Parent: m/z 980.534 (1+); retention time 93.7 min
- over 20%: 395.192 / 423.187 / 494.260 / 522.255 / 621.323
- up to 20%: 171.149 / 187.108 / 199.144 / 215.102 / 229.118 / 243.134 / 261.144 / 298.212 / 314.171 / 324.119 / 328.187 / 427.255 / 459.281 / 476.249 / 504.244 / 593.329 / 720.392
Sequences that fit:
* [Gln->pyro-Glu]-QPDVVVVEL, 99%
Molecular formula: C45H73N9O15; Backbone bonds with an ion: 5 of 8; Source protein: TraB domain-containing protein (TRABD, Q9H4I3); Residues: 99-107; Protein's organism: Homo sapiens; Precursor neutral mass: 979.527 Da
Peak identities: 171.149 = int(VV-CO), 187.108 = int(DV-CO), 199.144 = int(VV), 215.102 = int(DV), 229.118 = int(VE), 243.134 = y2-H2O, 261.144 = y2, 298.212 = int(VVV), 314.171 = int(DVV), 324.119 = b3, 328.187 = int(VVE), 395.192 = a4, 423.187 = b4, 427.255 = int(VVVE), 459.281 = y4, 494.260 = a5, 504.244 = b5-H2O, 522.255 = b5, 593.329 = a6, 621.323 = b6, 720.392 = b7

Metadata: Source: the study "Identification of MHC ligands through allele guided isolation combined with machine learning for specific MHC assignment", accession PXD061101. Sample organism: Homo sapiens. Sample details: strain: LP-1; material: cell line MHC class I immunopeptides; extract: 20% acetonitrile C18 elution. The peptides under study were measured in the absence of a protease digestion step. The instrument was Q Exactive, and the fragmentation method was HCD.